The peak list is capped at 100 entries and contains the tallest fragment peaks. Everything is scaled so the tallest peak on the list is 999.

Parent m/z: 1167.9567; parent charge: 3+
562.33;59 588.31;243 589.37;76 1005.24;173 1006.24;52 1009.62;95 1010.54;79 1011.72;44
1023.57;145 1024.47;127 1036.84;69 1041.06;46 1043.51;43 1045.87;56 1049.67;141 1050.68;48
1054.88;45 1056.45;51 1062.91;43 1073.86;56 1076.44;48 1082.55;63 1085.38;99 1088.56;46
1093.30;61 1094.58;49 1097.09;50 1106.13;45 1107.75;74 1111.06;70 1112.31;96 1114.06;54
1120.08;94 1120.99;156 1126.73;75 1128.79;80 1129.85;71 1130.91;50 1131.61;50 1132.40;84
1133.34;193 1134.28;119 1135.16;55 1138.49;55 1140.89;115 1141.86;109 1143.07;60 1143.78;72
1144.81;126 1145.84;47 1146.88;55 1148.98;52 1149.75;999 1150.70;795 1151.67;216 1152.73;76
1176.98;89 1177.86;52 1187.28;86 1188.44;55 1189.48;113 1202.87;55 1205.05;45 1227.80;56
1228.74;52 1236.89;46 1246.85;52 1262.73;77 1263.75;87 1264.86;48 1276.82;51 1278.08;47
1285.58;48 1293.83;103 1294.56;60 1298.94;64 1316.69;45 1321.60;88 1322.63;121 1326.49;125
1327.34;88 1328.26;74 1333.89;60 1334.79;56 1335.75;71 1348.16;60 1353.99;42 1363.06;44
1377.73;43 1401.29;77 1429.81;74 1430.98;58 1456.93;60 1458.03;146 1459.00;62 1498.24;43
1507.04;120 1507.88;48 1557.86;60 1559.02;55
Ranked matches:
1. TSMIAGQTLQTLALQGGVVN(deam)LAAIPGFFLPPSC(cam)K (uncertain)
2. TSMIAGQTLQTLALQ(deam)GGVVNLAAIPGFFLPPSC(cam)K (outside chance)
3. TSMIAGQTLQ(deam)TLALQGGVVNLAAIPGFFLPPSC(cam)K (outside chance)
4. TSMIAGQ(deam)TLQTLALQGGVVNLAAIPGFFLPPSC(cam)K (outside chance)
Measured neutral mass: 3500.848 Da
Labelled peaks, assuming the first:
mz,ion
588.31,y5
589.37,y5 M+1
1049.67,b21++
1085.38,b22++
1131.61,y10-H2O
1149.75,y10
1150.70,y10 M+1
1262.73,y11
1429.81,b14
1430.98,b14 M+1
1458.03,b29++
1557.86,b15
1559.02,b15 M+1

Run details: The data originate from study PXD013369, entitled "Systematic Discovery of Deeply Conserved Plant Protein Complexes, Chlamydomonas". The biological material was derived from Chlamydomonas reinhardtii. Conditions of this sample: run type: fraction series; strain: UTEX 2337 (cell wall-less); material: whole cells; extract: nuclear extract (CelLytic PN kit); method: size exclusion fractionation (BioSep-SEC-s4000), Orbitrap Fusion; fraction: 27. Proteins were proteolysed with trypsin. MS2 resolution: low (0.5 m/z tolerance).